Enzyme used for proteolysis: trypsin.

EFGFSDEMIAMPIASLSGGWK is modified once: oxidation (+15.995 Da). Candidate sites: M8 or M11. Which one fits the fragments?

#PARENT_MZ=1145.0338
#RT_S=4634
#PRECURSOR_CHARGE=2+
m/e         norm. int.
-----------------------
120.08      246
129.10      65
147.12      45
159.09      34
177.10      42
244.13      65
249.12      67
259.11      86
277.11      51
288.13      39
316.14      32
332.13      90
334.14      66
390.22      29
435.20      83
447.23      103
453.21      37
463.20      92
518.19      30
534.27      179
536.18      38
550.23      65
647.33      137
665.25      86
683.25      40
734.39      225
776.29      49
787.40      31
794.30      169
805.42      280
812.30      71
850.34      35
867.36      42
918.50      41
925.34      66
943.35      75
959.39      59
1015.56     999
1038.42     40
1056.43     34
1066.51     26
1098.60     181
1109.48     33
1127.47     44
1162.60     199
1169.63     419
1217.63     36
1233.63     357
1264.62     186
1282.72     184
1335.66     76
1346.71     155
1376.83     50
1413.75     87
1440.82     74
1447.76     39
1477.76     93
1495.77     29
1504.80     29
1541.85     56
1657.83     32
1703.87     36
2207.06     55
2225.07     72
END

Localization to M11 is in line with y11 at 1162.60, y12 at 1233.63 and y13 at 1346.71; localization to M8 is not. Result: site M11, EFGFSDEMIAM(ox)PIASLSGGWK.

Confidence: 99%
Assigned peaks: y3 = 390.22 | y4 = 447.23 | y5 = 534.27 | y7 = 734.39 | y8 = 805.42 | y9 = 918.50 | y10 = 1015.56 | y11 = 1162.60 | y12 = 1233.63 | y13 = 1346.71 | y14 = 1477.76 | b3 = 334.14 | b7 = 812.30 | b8 = 943.35 | b9 = 1056.43 | b10 = 1127.47 | y8-18 = 787.40 | y11-64 = 1098.60 | y12-64 = 1169.63 | y13-64 = 1282.72 | y14-64 = 1413.75 | y16-64 = 1657.83 | b2-18 = 259.11 | b4-18 = 463.20 | b5-18 = 550.23 | b6-18 = 665.25 | b7-18 = 794.30 | b8-18 = 925.34 | b9-18 = 1038.42 | b10-18 = 1109.48 | a2 = 249.12 | immonium F = 120.08 | immonium W = 159.09